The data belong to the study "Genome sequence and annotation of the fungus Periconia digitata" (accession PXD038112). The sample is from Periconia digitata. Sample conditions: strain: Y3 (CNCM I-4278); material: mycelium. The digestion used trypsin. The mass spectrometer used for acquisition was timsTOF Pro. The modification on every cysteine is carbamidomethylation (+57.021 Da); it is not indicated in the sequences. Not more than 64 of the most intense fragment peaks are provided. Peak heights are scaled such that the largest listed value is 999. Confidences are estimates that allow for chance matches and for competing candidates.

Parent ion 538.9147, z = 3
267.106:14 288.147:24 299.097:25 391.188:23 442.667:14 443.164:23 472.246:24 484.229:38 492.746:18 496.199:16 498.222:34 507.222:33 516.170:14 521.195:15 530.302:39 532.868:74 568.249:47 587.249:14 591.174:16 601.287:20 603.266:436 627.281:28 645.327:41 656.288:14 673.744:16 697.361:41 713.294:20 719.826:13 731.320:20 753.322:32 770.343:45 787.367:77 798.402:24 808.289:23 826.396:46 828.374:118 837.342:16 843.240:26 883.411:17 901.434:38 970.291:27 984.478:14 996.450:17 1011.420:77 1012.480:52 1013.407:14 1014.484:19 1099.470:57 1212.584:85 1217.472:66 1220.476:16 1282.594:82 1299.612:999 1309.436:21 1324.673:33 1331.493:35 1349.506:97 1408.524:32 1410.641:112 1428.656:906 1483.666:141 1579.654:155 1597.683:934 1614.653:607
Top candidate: WESLRDPQPDSER
Match confidence: 99%
Not ruled out: none
Chemical formula: C68H103N21O25
Error: -13.1 ppm
Share of listed intensity explained: 48%
Bonds covered: 8 of 12
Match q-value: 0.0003
Taxon: Periconia digitata
Stretches of unproven order: L4-D6, P9-D10, E12-R13
Assigned peaks:
267.106 14 none
288.147 24 none
299.097 25 none
391.188 23 y3
442.667 14 none
443.164 23 none
472.246 24 internal-SLRD
484.229 38 none
492.746 18 none
496.199 16 none
498.222 34 none
507.222 33 none
516.170 14 none
521.195 15 none
530.302 39 none
532.868 74 none
568.249 47 none
587.249 14 none
591.174 16 none
601.287 20 none
603.266 436 y5
627.281 28 none
645.327 41 none
656.288 14 b11++
673.744 16 none
697.361 41 none
713.294 20 none
719.826 13 none
731.320 20 y6
753.322 32 none
770.343 45 b6-NH3
787.367 77 b6
798.402 24 none
808.289 23 none
826.396 46 none
828.374 118 y7
837.342 16 none
843.240 26 none
883.411 17 none
901.434 38 none
970.291 27 none
984.478 14 a8
996.450 17 none
1011.420 77 none
1012.480 52 b8
1013.407 14 none
1014.484 19 none
1099.470 57 none
1212.584 85 y10
1217.472 66 none
1220.476 16 none
1282.594 82 y11-NH3
1299.612 999 y11
1309.436 21 none
1324.673 33 none
1331.493 35 none
1349.506 97 none
1408.524 32 none
1410.641 112 y12-H2O
1428.656 906 y12
1483.666 141 none
1579.654 155 none
1597.683 934 none
1614.653 607 none